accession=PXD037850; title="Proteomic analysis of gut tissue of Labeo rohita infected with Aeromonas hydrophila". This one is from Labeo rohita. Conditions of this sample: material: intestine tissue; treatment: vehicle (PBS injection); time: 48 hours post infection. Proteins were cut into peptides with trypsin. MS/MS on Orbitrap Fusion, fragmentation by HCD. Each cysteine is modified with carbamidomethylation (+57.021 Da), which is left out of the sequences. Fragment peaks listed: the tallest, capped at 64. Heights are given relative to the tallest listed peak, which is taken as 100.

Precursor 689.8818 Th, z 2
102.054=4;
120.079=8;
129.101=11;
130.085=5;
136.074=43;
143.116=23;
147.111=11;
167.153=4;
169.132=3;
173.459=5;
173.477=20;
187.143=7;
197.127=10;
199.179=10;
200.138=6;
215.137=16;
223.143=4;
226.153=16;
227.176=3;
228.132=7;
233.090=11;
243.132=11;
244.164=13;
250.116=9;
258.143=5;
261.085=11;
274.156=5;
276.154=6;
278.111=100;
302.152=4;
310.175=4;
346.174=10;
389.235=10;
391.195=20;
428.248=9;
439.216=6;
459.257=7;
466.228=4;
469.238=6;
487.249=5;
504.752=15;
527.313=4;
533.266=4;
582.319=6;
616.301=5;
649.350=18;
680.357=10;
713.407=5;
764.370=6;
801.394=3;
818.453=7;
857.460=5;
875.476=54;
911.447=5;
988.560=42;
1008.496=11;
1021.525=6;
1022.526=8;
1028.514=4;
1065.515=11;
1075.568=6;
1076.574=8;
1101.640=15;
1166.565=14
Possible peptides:
1. YNILGTNTILEK (moderate)
2. YNILGTNTIIEK (very weak)
Fragment annotation, assuming the first: 102.054 is immonium E; 129.101 is y1-H2O+; 130.085 is y1-NH3+; 136.074 is immonium Y; 147.111 is y1+; 187.143 is internal TI-CO; 197.127 is internal TI-H2O; 199.179 is internal IL-CO; 200.138 is internal NI-CO; 215.137 is internal TI; 227.176 is internal IL; 228.132 is internal NI; 243.132 is internal LE; 250.116 is a2+; 258.143 is y2-H2O+; 261.085 is b2-NH3+; 276.154 is y2+; 278.111 is b2+; 389.235 is y3+; 391.195 is b3+; 487.249 is b4-NH3+; 818.453 is y7+; 857.460 is y8-H2O+; 875.476 is y8+; 988.560 is y9+; 1101.640 is y10+